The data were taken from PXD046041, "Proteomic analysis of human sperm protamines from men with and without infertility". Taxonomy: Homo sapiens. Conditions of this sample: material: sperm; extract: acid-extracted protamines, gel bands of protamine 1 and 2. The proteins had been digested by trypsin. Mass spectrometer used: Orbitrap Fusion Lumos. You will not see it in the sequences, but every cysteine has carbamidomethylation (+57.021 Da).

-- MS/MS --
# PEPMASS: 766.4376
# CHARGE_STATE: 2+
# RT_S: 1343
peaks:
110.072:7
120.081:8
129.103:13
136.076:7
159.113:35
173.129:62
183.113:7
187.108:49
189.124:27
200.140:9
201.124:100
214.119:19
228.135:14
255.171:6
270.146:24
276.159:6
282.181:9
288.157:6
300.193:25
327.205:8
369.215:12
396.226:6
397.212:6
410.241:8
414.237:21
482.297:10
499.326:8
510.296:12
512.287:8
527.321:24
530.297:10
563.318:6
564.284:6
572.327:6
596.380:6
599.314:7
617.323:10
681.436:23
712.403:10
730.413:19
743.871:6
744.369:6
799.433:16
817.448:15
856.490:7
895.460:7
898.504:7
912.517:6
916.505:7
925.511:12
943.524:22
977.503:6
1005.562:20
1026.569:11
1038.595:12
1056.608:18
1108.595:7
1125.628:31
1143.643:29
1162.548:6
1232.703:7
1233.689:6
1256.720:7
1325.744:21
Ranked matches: {"SLVNLGGSKSISISVA": "very high"}
Elemental formula: C66H118N18O23 | Calculated mass: 1530.8617 Da | Explained intensity: 70% | Backbone bonds with an ion: 10 of 15 | Species: Homo sapiens | Termini: one end was not made by the enzyme
Annotation: int(SV-CO) (159.11), a2 (173.13), b2-H2O (183.11), int(SV) (187.11), y2 (189.12), int(NL-CO) (200.14), b2 (201.12), int(VN) (214.12), int(NL) (228.14), int(SIS-H2O) (270.15), y3 (276.16), b3-H2O (282.18), int(SIS) (288.16), b3 (300.19), int(LVN) (327.21), b4-H2O (396.23), b4-NH3 (397.21), b4 (414.24), a5 (499.33), b5-NH3 (510.30), b5 (527.32), b12-H2O(2+) (563.32), b12(2+) (572.33), b9 (856.49), b10-H2O (925.51), b10 (943.52), y11 (1005.56), b11-H2O (1038.60), b11 (1056.61), b12-H2O (1125.63), b12 (1143.64), b13 (1256.72), b14-H2O (1325.74)